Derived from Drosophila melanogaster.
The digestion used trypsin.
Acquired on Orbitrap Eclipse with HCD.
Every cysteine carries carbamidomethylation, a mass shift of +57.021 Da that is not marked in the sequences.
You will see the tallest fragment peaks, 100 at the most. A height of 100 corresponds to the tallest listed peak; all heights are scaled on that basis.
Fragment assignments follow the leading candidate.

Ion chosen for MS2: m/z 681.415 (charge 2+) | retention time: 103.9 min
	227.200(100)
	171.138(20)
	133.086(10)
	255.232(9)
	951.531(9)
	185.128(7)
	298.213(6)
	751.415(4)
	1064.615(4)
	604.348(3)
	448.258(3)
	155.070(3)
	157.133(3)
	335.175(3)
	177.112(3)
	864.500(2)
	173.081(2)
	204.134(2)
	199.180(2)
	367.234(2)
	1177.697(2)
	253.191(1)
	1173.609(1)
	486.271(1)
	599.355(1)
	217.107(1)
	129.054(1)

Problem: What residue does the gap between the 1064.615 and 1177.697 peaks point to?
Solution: The spacing of 113.082 matches leucine or isoleucine (L/I), whose residue mass is 113.084.

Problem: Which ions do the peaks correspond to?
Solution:
m/z 204.134: y2 +GK
m/z 335.175: y3 +M
m/z 448.258: y4 +L
m/z 604.348: y6 +GV
m/z 751.415: y7 +F
m/z 864.500: y8 +L
m/z 951.531: y9 +S
m/z 1064.615: y10 +L
m/z 1177.697: y11 +L
m/z 185.128: b2 +LA
m/z 298.213: b3 +L
m/z 157.133: a2

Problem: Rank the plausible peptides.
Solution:
1) LALLSLFGVLMGK (very strong)